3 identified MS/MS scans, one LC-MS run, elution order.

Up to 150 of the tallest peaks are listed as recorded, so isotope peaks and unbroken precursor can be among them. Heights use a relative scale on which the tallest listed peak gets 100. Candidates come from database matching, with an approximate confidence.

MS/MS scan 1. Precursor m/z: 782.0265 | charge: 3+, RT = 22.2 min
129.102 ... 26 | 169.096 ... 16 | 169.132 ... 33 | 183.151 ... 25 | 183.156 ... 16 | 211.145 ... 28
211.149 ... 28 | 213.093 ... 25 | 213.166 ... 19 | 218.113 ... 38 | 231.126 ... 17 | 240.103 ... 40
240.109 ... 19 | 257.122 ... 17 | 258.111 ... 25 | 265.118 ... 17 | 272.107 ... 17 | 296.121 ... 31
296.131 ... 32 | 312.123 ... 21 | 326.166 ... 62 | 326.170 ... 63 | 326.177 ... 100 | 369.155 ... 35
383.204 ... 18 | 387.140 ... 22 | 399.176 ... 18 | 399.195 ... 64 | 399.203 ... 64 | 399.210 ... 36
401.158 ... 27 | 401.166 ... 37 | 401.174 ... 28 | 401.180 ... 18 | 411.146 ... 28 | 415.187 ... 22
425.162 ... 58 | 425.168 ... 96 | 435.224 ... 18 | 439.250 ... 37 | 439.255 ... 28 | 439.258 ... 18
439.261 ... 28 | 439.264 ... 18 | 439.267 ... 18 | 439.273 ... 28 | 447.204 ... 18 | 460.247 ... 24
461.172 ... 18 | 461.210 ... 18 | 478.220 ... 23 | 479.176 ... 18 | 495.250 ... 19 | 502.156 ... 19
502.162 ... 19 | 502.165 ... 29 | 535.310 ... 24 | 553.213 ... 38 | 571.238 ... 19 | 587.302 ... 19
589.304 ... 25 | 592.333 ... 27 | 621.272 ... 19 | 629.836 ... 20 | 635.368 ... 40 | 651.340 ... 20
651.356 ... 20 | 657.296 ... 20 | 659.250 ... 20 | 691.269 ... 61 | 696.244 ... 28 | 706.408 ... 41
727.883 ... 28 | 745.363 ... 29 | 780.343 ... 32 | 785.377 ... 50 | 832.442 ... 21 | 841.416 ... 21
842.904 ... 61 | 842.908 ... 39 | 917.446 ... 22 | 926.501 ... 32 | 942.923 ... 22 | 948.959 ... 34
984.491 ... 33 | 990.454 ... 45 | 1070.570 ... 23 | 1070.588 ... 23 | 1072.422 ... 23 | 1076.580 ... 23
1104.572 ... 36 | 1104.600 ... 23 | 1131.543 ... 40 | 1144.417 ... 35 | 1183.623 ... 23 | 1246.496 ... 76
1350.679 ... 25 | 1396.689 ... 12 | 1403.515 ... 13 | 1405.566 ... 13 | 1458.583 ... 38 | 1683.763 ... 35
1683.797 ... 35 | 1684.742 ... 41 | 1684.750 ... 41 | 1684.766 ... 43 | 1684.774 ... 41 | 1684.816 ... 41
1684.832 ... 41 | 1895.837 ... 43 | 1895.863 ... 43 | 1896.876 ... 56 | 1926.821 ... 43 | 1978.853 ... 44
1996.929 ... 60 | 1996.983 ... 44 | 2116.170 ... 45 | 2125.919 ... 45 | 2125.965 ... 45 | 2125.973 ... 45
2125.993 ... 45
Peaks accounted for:
* 218.113 = y_2 +QA
* 211.145 = b_2 +IP
* 439.255 = b_4 +LD
* 635.368 = b_6 +PV
* 706.408 = b_7 +A
* 926.501 = b_9 +GY
* 1183.623 = b_11 +KE
* 592.333 = b_11(2+)
* 727.883 = b_14(2+) +PAC
* 785.377 = b_15(2+) +D
* 1684.774 = b_16 +D
* 842.904 = b_16(2+)
* 1896.876 = b_18 +PD
* 1144.417 = y_11-17
* 990.454 = b_19-18(2+)
* 183.151 = a_2
Plausible peptides: {"IPLDPVAGYKEPACDDPDTEQA": "98%"}
Share of listed intensity explained: 15%
Backbone bonds with an ion: 11 of 21
Source protein: Alpha-2-HS-glycoprotein (AHSG, P12763)
Protein's organism: Bos taurus

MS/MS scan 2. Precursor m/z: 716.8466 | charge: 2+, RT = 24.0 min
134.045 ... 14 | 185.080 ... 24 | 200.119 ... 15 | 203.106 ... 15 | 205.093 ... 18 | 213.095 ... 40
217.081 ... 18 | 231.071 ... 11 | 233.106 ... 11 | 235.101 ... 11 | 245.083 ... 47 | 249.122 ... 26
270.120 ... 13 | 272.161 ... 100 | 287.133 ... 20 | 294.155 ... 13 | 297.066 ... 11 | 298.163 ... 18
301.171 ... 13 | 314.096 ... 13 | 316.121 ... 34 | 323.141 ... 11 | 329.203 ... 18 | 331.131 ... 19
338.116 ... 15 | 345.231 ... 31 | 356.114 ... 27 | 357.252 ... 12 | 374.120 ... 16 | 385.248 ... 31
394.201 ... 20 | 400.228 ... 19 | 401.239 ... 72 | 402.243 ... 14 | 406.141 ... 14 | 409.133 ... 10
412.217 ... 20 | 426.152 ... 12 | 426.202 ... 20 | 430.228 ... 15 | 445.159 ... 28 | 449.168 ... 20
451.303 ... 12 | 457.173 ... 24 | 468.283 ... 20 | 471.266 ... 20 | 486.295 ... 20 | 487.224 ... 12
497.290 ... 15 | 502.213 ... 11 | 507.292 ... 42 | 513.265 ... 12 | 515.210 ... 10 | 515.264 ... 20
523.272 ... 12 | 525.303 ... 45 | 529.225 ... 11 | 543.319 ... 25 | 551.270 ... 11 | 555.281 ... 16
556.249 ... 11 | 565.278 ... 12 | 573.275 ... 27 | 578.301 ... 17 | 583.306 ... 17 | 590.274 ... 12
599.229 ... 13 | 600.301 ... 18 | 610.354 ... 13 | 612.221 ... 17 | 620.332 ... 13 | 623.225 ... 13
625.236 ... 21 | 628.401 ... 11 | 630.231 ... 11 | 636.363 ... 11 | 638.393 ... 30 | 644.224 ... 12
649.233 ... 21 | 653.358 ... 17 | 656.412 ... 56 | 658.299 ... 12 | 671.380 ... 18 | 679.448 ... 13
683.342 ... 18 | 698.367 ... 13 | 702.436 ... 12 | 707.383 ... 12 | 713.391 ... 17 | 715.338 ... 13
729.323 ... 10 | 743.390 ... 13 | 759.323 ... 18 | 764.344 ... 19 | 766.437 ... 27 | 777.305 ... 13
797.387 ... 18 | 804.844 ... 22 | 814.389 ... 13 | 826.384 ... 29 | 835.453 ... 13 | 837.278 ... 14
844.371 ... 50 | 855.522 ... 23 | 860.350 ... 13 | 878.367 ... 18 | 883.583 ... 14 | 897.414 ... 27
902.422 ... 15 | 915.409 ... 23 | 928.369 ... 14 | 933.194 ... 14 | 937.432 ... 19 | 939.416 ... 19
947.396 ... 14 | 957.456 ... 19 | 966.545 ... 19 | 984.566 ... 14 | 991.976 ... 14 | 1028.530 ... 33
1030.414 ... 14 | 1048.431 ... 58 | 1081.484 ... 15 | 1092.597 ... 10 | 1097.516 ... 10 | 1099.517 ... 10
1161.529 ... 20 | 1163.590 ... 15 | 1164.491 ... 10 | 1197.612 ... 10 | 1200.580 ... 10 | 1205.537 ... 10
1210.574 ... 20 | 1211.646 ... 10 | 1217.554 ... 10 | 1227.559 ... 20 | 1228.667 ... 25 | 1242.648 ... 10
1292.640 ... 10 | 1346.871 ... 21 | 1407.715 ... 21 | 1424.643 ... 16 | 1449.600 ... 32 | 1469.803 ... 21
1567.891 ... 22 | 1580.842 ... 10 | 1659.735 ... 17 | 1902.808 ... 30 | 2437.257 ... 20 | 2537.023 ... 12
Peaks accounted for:
* 134.045 = y_1 +D
* 649.233 = y_6
* 947.396 = y_9 +GLQ
* 1048.431 = y_10 +T
* 1161.529 = y_11 +I
* 272.161 = b_3 +SLA
* 385.248 = b_4 +I
* 486.295 = b_5 +T
* 543.319 = b_6 +G
* 468.283 = b_5-18
* 525.303 = b_6-18
* 638.393 = b_7-18
* 766.437 = b_8-18
* 357.252 = a_4
* 374.120 = internal-EDE
* 445.159 = internal-AEDE
Plausible peptides: {"SLAITGLQAEDEAD": "99%"}
Share of listed intensity explained: 17%
Backbone bonds with an ion: 6 of 13
Source protein: Immunoglobulin lambda variable 1-40 (IGLV1-40, P01703)
Protein's organism: Homo sapiens

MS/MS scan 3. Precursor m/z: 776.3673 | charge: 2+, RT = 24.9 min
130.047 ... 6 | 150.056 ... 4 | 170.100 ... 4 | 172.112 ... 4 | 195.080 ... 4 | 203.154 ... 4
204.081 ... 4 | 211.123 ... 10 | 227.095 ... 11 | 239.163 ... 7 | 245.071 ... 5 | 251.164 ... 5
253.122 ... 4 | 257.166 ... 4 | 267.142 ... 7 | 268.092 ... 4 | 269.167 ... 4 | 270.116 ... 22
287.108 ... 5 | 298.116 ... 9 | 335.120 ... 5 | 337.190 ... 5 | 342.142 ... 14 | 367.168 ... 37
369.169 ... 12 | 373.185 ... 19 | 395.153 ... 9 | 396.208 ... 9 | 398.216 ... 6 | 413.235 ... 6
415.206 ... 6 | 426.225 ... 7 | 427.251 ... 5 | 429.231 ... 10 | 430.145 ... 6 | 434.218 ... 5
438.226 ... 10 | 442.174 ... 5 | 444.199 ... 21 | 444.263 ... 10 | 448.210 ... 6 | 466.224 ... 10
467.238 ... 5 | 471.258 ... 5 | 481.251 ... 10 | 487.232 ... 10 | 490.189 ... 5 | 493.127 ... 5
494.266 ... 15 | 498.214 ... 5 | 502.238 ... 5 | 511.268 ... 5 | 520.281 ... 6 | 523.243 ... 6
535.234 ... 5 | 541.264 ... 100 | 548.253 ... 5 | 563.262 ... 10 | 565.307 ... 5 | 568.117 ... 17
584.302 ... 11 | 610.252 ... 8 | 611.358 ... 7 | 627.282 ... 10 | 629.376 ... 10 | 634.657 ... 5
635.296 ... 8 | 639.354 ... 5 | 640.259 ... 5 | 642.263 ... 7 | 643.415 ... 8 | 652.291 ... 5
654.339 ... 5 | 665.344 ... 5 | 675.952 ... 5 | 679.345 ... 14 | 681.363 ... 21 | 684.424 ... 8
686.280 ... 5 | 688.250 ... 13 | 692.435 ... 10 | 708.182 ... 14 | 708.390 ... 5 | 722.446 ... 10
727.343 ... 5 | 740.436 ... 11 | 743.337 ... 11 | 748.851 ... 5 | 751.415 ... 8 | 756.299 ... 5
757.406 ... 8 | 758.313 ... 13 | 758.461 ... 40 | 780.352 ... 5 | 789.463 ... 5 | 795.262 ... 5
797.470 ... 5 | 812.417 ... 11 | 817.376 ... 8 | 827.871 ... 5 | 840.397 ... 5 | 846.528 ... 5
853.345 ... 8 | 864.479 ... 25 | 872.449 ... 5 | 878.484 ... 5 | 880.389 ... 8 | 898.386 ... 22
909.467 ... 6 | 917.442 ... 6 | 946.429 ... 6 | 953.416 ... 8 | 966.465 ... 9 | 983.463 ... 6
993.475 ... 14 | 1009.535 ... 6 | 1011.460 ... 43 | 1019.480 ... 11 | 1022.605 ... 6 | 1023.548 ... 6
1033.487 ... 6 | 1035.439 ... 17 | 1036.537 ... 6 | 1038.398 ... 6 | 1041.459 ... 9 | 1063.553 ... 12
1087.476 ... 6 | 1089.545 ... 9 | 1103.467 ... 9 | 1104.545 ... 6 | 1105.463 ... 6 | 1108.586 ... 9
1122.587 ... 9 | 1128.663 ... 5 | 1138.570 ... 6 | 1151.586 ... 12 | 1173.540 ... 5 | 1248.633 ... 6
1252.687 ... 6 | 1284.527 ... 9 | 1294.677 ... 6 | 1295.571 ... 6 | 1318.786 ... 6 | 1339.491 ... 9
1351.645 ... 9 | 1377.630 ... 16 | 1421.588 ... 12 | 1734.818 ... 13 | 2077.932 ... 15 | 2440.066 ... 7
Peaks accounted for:
* 541.264 = y_6
* 654.339 = y_7 +L
* 751.415 = y_8 +P
* 864.479 = y_9 +L
* 1122.587 = y_11 +EE
* 688.250 = b_7
* 898.386 = b_9 +LP
* 1011.460 = b_10 +L
* 1377.630 = b_14
* 523.243 = y_6-18
* 1104.545 = y_11-18
* 880.389 = b_9-18
* 993.475 = b_10-18
Plausible peptides: {"GEAGDEELPLPPGDVG": "90%"}
Share of listed intensity explained: 20%
Backbone bonds with an ion: 6 of 15
Source protein: Phosphatidylinositol 4-kinase type 2-beta (PI4K2B, Q8TCG2)
Protein's organism: Homo sapiens

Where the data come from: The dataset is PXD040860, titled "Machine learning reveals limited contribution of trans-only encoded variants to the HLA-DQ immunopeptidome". Organism: Homo sapiens. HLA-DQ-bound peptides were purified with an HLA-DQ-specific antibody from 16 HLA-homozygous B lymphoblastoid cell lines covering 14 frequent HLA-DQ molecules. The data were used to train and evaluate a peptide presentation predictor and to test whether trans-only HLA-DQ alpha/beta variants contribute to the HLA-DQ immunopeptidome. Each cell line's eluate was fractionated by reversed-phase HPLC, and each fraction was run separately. Experimental condition: run type: fraction series; strain: IHW09023; material: HLA-homozygous B lymphoblastoid cells; medium: RPMI with 15% fetal bovine serum and sodium pyruvate; extract: HLA-DQ-bound peptides (SPVL3 antibody affinity eluate); fraction: RP-HPLC fraction 21. Protease treatment was omitted before the peptides were measured. What were the spectra measured on? TripleTOF 5600.